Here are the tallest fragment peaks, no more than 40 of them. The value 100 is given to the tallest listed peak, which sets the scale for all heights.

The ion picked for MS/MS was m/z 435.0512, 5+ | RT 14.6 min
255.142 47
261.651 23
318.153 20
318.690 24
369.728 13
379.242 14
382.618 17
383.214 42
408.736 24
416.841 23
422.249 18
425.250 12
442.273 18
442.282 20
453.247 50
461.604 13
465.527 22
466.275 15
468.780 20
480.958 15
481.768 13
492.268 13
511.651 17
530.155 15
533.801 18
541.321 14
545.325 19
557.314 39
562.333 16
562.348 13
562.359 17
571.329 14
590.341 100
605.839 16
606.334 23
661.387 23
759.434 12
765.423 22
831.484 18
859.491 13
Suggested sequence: KKNAPPEPVPPPRAAPAPTHV
Estimated confidence: 0.90
PTMs: none; Calculated mass: 2170.2011 Da; Error: +8.5 ppm; Share of listed intensity explained: 47%; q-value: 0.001; Source protein: Neurosecretory protein VGF (Vgf, Q0VGU4); Protein positions: 487-507; Protein's organism: Mus musculus; Order taken from the database: K1-A4, P8-V9, P11-A17, P18-T19, H20-V21
Peak labels: PPPRAA internal at 590.341 | y4 at 453.247 | y2 at 255.142 | b7(2+) at 383.214 | y11(2+) at 557.314 | b6(2+) at 318.690 | b5-NH3(2+) at 261.651 | b7 at 765.423 | b4 at 442.273 | PPRA internal at 422.249 | y12(2+) at 605.839 | b4-NH3 at 425.250

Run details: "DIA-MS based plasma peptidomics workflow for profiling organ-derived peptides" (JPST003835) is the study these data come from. Species: Mus musculus. The sample: material: hippocampus; extract: endogenous peptide extract. The samples were not digested with a protease. Data were collected on timsTOF HT.